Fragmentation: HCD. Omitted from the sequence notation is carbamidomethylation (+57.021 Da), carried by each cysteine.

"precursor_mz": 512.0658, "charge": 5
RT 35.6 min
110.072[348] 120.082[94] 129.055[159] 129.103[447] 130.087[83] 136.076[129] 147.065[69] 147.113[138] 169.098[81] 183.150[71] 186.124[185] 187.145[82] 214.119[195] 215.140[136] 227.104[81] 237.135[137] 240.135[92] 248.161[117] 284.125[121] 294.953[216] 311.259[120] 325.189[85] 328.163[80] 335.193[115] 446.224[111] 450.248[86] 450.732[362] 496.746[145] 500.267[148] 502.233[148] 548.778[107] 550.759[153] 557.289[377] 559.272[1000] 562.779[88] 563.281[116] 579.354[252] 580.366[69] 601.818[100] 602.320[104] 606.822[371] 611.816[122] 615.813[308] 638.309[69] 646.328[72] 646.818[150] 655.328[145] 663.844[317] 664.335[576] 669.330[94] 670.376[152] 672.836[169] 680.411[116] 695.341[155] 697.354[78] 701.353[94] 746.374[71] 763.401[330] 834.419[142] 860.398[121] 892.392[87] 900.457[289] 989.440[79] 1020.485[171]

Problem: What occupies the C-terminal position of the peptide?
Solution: Lysine, i.e. K.

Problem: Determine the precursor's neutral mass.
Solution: The m/z less the proton mass (1.00728), all multiplied by 5, is 2555.293 Da.

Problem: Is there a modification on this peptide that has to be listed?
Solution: No, none to report.

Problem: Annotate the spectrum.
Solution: b9 2+ (559.27); y6 (664.34); y1-H2O (129.10); y10 2+ (557.29); y11 2+ (606.82); y8 2+ (450.73); H immonium (110.07); y7 (763.40); y12 2+ (663.84); b10 2+ (615.81); y8 (900.46); NV internal (214.12); NV-CO internal (186.12); b8 (1020.49); b11 2+ (672.84); b9-NH3 2+ (550.76); b8-NH3 2+ (502.23); y9 2+ (500.27); y12-NH3 2+ (655.33); b6 (834.42); y1 (147.11); VH internal (237.14); Y immonium (136.08); GEP internal (284.13); y2 (248.16); y5 (563.28); y3 (335.19); b7 2+ (446.22); y10-NH3 2+ (548.78); b2-H2O (240.14); VNVH internal (450.25); PLN internal (325.19); y1-NH3 (130.09); EP internal (227.10); NVN internal (328.16); b5 (697.35); y7-NH3 (746.37)

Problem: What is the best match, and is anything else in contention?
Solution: KELYYHGEPLNVNVHVTNNSTK - 0.99

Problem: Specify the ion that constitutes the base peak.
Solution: Ion b9 2+ is the peak at m/z 559.272: the first 9 residues (KELYYHGEP), charge 2+.

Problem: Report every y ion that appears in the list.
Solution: y1, y2, y3, y5, y6, y7, y8, y9, y10, y11 and y12.

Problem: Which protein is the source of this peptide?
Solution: Beta-arrestin-2 (ARRB2, P32121), residues 206 to 227.